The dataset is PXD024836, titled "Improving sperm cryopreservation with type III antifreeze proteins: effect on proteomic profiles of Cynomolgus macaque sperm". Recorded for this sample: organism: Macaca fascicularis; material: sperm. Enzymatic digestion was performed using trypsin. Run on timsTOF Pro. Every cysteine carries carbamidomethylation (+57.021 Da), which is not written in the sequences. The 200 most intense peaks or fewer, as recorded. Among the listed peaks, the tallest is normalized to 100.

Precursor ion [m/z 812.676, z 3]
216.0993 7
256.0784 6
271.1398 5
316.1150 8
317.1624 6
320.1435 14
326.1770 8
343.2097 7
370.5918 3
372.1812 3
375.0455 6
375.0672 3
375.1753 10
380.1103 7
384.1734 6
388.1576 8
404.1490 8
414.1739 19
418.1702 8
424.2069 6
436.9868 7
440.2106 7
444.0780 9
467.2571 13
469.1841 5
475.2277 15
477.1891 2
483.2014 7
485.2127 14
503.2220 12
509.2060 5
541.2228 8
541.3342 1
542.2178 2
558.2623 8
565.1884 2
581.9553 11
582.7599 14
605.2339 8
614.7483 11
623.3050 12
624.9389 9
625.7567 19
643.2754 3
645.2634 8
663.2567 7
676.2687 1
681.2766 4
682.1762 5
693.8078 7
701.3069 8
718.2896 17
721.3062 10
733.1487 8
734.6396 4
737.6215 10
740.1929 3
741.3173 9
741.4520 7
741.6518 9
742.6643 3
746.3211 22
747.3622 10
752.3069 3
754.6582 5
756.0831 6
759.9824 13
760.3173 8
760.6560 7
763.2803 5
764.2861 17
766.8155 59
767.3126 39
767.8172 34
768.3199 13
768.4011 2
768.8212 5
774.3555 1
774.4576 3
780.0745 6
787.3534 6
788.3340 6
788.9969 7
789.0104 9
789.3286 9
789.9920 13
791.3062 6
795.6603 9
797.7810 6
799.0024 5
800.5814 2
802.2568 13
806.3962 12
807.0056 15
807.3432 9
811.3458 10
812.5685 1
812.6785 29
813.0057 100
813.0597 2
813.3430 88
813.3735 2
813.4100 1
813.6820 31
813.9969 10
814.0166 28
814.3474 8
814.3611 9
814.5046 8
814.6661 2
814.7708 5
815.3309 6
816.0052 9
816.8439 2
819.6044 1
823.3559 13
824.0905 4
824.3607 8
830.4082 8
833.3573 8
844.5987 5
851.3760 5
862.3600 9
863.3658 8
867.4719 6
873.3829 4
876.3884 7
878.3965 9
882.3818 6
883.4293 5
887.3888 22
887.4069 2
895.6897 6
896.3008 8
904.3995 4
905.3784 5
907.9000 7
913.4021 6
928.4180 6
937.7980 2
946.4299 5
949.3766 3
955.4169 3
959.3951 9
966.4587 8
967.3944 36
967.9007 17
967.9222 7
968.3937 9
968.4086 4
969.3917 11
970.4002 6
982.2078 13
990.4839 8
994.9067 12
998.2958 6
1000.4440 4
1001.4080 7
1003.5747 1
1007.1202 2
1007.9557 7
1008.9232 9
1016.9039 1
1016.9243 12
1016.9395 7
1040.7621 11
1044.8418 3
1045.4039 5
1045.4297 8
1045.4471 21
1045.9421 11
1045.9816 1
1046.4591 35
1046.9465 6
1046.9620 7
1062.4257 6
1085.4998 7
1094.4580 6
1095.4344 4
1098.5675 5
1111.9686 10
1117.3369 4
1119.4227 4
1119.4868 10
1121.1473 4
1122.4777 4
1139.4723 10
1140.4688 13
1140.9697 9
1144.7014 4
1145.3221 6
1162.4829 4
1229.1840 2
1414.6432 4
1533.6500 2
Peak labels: 414.1739 is y4 | 676.2687 is y6 | 763.2803 is y7 | 862.3600 is y8 | 1162.4829 is y10 | 718.2896 is y13 2+ | 766.8155 is y14 2+ | 823.3559 is y15 2+ | 887.3888 is y16 2+ | 967.3944 is y17 2+ | 1016.9395 is y18 2+ | 1045.4471 is y19 2+ | 1139.4723 is y21 2+ | 759.9824 is y21 3+ | 788.9969 is y22 3+ | 216.0993 is b3 | 404.1490 is b5 | 503.2220 is b6 | 663.2567 is b7 | 791.3062 is b8 | 904.3995 is b9 | 681.2766 is y12-NH3 2+ | 814.3611 is y15-H2O 2+ | 878.3965 is y16-H2O 2+ | 485.2127 is b6-H2O | 475.2277 is a6 | 807.0056 is prec-NH3 3+ | 812.6785 is prec 3+ | 388.1576 is int(VCQ) | 760.3173 is y21 3+ 13C | 760.6560 is y21 3+ 13C2 | 767.3126 is y14 2+ 13C | 767.8172 is y14 2+ 13C2 | 768.3199 is y14 2+ 13C3 | 789.3286 is y22 3+ 13C | 807.3432 is prec-NH3 3+ 13C | 863.3658 is y8 13C | 967.9007 is y17 2+ 13C | 968.3937 is y17 2+ 13C2 | 968.4086 is y17 2+ 13C2 | 1045.9421 is y19 2+ 13C
Peptide: ASGMGVCQLPGESHYVSFDGSNH (near certain)
Modified residues: only the fixed ones; Molecular formula: C102H150N30O36S2; Calculated monoisotopic mass: 2435.0270 Da; Intensity explained: 31%; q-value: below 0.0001; Observed mass: 2435.006 Da; Residues whose order the peaks leave open: G11-S13, H14-Y15, F18-D19, G20-H23